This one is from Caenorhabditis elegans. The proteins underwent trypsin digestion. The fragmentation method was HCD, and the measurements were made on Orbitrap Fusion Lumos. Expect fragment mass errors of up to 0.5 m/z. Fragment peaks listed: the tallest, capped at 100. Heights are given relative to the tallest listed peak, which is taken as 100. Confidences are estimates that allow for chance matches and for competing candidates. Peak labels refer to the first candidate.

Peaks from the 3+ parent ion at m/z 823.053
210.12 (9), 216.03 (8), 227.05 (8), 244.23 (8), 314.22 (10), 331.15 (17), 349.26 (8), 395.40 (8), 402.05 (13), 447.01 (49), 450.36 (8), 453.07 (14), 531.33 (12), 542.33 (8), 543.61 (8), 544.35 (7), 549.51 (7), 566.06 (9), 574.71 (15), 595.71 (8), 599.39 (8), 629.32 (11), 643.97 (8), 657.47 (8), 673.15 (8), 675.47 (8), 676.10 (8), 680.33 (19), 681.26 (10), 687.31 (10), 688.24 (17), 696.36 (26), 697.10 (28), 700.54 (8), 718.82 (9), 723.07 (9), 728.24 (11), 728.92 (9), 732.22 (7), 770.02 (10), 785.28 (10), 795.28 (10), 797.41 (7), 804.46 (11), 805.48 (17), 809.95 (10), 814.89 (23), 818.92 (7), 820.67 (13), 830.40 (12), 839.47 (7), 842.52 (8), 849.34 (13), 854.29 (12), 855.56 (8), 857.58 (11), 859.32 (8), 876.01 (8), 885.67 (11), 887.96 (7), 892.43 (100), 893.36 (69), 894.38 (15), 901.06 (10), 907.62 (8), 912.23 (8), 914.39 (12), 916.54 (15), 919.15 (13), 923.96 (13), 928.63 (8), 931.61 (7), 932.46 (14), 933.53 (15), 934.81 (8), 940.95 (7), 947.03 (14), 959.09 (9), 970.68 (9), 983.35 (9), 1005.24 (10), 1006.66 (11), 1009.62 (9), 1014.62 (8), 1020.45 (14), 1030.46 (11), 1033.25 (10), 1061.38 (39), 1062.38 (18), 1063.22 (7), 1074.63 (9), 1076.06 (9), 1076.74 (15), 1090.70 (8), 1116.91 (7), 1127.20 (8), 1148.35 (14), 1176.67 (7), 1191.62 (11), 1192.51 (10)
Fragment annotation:
m/z 892.43: y_8
m/z 893.36: y_8 iso1
m/z 447.01: y_8 2+
m/z 1061.38: b_9
m/z 696.36: b_12 2+
m/z 680.33: y_6
m/z 1062.38: b_9 iso1
m/z 331.15: y_3-H2O
m/z 1076.74: y_10
m/z 932.46: b_8
m/z 914.39: b_8-H2O
m/z 531.33: b_9 2+ or y_5-H2O
m/z 728.24: b_6
m/z 1191.62: y_11
m/z 785.28: b_7
m/z 795.28: y_7
m/z 1192.51: y_11 iso1
m/z 681.26: y_6 iso1
m/z 1009.62: b_18 2+
m/z 349.26: y_3
m/z 450.36: y_4
m/z 542.33: b_5
Leading candidate: LGSHFWGFESQDALPDMVTMAK (near certain)
Modifications: none
Share of listed intensity explained: 38%
Bond coverage: 12 of 21
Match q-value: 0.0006
Residues the ladder does not order: L1-F5, S10-Q11, A13-L14, M17-V18, M20-K22